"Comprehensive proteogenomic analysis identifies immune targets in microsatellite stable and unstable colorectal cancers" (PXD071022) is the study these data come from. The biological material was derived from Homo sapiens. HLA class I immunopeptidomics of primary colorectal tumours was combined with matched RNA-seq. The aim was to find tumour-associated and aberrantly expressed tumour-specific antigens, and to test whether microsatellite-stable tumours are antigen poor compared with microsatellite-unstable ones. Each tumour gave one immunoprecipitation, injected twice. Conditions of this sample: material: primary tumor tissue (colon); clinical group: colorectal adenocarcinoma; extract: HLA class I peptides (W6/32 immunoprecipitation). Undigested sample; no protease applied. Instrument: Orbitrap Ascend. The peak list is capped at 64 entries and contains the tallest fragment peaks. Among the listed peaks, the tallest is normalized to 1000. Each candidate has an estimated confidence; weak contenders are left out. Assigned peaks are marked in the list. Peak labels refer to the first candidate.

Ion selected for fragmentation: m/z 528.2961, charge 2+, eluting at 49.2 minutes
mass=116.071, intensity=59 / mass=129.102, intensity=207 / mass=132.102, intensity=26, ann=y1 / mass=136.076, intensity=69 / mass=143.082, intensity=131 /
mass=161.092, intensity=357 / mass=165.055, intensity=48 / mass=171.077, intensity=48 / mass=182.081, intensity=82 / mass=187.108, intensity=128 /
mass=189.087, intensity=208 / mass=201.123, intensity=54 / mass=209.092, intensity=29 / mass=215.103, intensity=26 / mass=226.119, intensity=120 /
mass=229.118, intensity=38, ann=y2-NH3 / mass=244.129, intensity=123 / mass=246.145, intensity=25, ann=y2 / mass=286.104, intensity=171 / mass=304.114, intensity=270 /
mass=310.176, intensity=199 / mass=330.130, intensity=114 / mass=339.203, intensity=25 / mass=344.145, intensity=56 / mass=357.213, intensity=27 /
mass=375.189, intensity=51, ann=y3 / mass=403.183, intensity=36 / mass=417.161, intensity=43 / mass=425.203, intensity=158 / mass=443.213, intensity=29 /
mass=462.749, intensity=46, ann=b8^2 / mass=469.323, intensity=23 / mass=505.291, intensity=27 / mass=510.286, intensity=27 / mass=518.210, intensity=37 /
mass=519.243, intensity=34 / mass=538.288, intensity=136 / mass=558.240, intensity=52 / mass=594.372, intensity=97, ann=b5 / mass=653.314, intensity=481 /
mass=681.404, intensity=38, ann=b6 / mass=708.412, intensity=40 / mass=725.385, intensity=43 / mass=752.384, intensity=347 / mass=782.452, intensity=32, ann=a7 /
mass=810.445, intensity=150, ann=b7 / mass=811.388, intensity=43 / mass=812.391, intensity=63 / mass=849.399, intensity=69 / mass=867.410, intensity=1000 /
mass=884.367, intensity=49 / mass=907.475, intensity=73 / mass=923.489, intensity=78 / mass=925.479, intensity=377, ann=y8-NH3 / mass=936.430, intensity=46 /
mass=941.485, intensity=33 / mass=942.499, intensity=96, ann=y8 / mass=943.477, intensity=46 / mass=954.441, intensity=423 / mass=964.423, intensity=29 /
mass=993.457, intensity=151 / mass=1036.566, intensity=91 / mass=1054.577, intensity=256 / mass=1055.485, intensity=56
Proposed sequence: IPRQVSENL
Certainty: 90%
Lower-ranked matches: nothing close
Intensity explained: 13%; Taxon: Homo sapiens; Neutral mass: 1054.578 Da
Apparently also in the isolation window: TSDVDLDKY, 2+, precursor 528.25. Ions: y1 182.081, b2 189.087, b3 304.114, y2 310.176, b4 403.183, y3 425.203, b5 518.210, y4 538.288, y5 653.314, y6 752.384, y7 867.410, y8 954.441